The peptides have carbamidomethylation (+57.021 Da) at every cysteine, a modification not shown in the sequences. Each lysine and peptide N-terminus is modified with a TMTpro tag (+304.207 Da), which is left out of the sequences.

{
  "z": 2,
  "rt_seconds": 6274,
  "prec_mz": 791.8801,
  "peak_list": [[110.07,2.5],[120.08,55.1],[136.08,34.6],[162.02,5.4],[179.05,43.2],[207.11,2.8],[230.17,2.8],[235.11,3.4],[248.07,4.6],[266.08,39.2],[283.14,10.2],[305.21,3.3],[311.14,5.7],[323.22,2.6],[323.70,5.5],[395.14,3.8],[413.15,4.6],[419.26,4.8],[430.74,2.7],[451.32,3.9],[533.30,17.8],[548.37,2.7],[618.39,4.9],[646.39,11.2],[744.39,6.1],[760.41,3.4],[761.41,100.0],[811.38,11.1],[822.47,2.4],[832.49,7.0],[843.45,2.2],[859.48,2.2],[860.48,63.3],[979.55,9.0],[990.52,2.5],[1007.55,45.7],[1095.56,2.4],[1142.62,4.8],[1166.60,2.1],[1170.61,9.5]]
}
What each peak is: immonium F (120.08), immonium Y (136.08), y1 (179.05), int FS-CO (207.11), int FS (235.11), y2-H2O (248.07), y2 (266.08), int FY-CO (283.14), cleaved tag (305.21), int FY (311.14), y3-H2O (395.14), y3 (413.15), b1 (419.26), b2 (533.30), a3 (618.39), b3 (646.39), b4-NH3 (744.39), b4 (761.41), a5 (832.49), b5-NH3 (843.45), b5 (860.48), a6 (979.55), b6-NH3 (990.52), b6 (1007.55), a7 (1142.62), b7 (1170.61)
What it could be:
  NNIDVFYFSC - 99%
Modifications: only the fixed ones; Theoretical neutral mass: 1581.7458 Da; Bond coverage: 9 of 9; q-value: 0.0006; Protein: AP-2 complex subunit beta (Ap2b1, P62944); Protein's organism: Rattus norvegicus; Observed mass: 1581.746 Da; Order taken from the database: none

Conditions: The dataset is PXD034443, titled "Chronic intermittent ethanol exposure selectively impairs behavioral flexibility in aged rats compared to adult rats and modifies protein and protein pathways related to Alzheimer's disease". Species of origin: Rattus norvegicus. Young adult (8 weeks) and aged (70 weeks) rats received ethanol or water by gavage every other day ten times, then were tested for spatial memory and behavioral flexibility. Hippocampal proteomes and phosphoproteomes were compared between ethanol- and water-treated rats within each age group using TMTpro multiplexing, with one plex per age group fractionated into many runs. Experimental condition: material: hippocampus; time: young adult (8 weeks old at start); tmt mix: ethanol gavage and water gavage rats; fraction: 3. Enzyme: trypsin. The instrument in this experiment was Q Exactive HF.